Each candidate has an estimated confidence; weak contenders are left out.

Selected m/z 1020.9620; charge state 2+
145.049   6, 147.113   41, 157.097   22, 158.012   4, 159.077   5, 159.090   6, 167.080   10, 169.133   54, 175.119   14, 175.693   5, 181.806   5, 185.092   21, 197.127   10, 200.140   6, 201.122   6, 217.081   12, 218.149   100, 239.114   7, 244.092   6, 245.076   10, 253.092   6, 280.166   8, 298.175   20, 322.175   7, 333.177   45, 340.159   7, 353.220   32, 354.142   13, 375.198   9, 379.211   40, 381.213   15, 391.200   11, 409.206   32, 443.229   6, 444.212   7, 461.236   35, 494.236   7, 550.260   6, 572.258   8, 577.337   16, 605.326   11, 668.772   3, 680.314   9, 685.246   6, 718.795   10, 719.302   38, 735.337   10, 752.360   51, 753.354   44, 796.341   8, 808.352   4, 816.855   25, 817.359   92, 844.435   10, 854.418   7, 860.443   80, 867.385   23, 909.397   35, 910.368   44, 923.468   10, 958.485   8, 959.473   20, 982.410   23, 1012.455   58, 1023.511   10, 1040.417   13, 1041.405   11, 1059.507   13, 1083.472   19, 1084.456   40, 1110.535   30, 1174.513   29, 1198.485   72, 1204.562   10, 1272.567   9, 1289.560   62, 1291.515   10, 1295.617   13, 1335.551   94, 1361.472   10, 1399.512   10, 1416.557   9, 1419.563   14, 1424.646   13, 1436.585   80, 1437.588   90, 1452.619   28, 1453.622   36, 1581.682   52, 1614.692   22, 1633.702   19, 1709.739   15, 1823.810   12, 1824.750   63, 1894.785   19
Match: [-17.0265]-QLPSPVTHDTDDYQQDAK (99%)
Share of listed intensity explained: 55%
Backbone bonds with an ion: 14 of 17
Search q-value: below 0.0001
Species: Sordaria macrospora
Order not shown by the fragments: Q1-P3, P5-V6
Fragment assignments:
218.15 → y2
1335.55 → y11
1437.59 → y12 iso1
1436.59 → y12
1198.49 → y10
1289.56 → b12
1012.46 → precursor-NH3++
752.36 → y6
333.18 → y3
147.11 → y1
1453.62 → b13 iso1
461.24 → y4
409.21 → b4
1452.62 → b13
816.86 → y14++
982.41 → y8
867.39 → y7
157.10 → internal PS-CO
1614.69 → y14-H2O
185.09 → internal PS
298.18 → internal LPS
1083.47 → y9
1894.79 → b17
577.34 → a6
381.21 → a4
1419.56 → y12-NH3
354.14 → internal THD
1059.51 → b10
217.08 → internal DT
605.33 → b6
391.20 → b4-H2O
167.08 → internal PS-H2O
197.13 → a2
718.80 → y12++
735.34 → y6-NH3
572.26 → y5-NH3
280.17 → internal LPS-H2O
322.18 → b3
444.21 → y4-NH3
239.11 → internal TH
550.26 → internal PVTHD
253.09 → internal HD
443.23 → y4-H2O
200.14 → y2-H2O
201.12 → y2-NH3
244.09 → internal QD
808.35 → y14-NH3++

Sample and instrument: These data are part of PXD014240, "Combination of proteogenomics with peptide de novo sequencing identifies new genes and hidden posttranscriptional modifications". Sample: Sordaria macrospora. Recorded for this sample: strain: R19027 (wild type); genotype: wild type; genome: PRJNA391581; material: mycelium; time: 7 days; medium: BMM liquid medium; method: trypsin digestion, pH 8. Proteins were digested with trypsin.